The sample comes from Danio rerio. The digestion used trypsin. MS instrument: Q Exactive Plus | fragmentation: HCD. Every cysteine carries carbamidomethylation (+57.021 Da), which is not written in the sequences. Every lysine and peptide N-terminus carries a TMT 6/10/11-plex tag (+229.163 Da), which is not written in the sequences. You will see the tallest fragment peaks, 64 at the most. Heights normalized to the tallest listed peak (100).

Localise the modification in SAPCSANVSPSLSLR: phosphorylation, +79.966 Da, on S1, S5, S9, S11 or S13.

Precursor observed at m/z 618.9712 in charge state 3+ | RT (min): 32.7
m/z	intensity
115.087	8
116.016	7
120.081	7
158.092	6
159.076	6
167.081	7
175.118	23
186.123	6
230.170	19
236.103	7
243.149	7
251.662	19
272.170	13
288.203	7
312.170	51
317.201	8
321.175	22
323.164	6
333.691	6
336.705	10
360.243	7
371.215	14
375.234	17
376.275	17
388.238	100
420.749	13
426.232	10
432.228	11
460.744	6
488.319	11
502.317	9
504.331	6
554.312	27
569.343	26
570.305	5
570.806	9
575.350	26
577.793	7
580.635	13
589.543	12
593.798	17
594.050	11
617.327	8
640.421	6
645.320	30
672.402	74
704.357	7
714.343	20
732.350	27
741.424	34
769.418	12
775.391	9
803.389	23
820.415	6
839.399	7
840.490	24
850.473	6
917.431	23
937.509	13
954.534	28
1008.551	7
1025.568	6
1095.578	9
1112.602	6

The modification sits at S9, so the peptide is SAPCSANVS[Phospho]PSLSLR. A fit to y6²⁺ at 336.705, y5 at 575.350 and y6 at 672.402 is obtained with S9 and not with S11. There is a fit between b5 at 732.350, b6 at 803.389 and b7 at 917.431 and S9, and none between b5 at 732.350, b6 at 803.389 and b7 at 917.431 and S5. Compatible with y3 at 375.234, y5 at 575.350 and y6 at 672.402: S9. Not compatible: S13.

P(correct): 0.99
Peak assignments: 175.118 -> y1, 288.203 -> y2, 375.234 -> y3, 488.319 -> y4, 575.350 -> y5, 672.402 -> y6, 336.705 -> y6²⁺, 839.399 -> y7, 317.201 -> b1, 388.238 -> b2, 645.320 -> b4, 732.350 -> b5, 803.389 -> b6, 917.431 -> b7, 158.092 -> y1-NH3, 741.424 -> y7-H3PO4, 371.215 -> y7-H3PO4²⁺, 840.490 -> y8-H3PO4, 420.749 -> y8-H3PO4²⁺, 954.534 -> y9-H3PO4, 1025.568 -> y10-H3PO4, 1112.602 -> y11-H3PO4, 714.343 -> b5-H2O, 360.243 -> a2, 617.327 -> a4, 704.357 -> a5, 775.391 -> a6, 159.076 -> internal SA, 230.170 -> whole tag